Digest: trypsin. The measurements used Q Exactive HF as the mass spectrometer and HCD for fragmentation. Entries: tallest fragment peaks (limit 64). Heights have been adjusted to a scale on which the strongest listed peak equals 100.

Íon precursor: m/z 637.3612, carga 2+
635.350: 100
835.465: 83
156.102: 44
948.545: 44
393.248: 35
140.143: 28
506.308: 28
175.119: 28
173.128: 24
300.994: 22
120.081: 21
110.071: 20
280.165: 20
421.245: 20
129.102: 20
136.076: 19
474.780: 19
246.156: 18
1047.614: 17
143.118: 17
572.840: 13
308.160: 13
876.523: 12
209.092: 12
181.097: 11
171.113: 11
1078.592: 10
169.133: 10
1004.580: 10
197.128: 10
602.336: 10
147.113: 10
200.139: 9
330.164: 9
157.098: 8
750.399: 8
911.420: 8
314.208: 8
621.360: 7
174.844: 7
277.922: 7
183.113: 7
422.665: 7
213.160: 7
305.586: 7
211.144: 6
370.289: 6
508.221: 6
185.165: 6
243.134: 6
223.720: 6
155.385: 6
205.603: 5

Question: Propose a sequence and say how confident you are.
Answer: EPVLK[Lactyl]EFIAR
Assignment confidence: 90%

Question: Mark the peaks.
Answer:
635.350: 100 y5
835.465: 83 y6
156.102: 44 ?
948.545: 44 y7
393.248: 35 ?
140.143: 28 ?
506.308: 28 y4
175.119: 28 y1
173.128: 24 ?
300.994: 22 ?
120.081: 21 immonium F
110.071: 20 ?
280.165: 20 ?
421.245: 20 b4-H2O
129.102: 20 ?
136.076: 19 ?
474.780: 19 y7^2
246.156: 18 y2
1047.614: 17 y8
143.118: 17 ?
572.840: 13 y9^2
308.160: 13 b3-H2O
876.523: 12 ?
209.092: 12 b2-H2O
181.097: 11 ?
171.113: 11 ?
1078.592: 10 ?
169.133: 10 internal-PV-CO
1004.580: 10 ?
197.128: 10 internal-PV
602.336: 10 ?
147.113: 10 ?
200.139: 9 ?
330.164: 9 internal-K[Lactyl]E
157.098: 8 ?
750.399: 8 b6-H2O
911.420: 8 ?
314.208: 8 internal-LK[Lactyl]
621.360: 7 b5-H2O
174.844: 7 ?
277.922: 7 ?
183.113: 7 ?
422.665: 7 ?
213.160: 7 internal-VL
305.586: 7 ?
211.144: 6 ?
370.289: 6 ?
508.221: 6 ?
185.165: 6 internal-VL-CO
243.134: 6 ?
223.720: 6 ?
155.385: 6 ?
205.603: 5 ?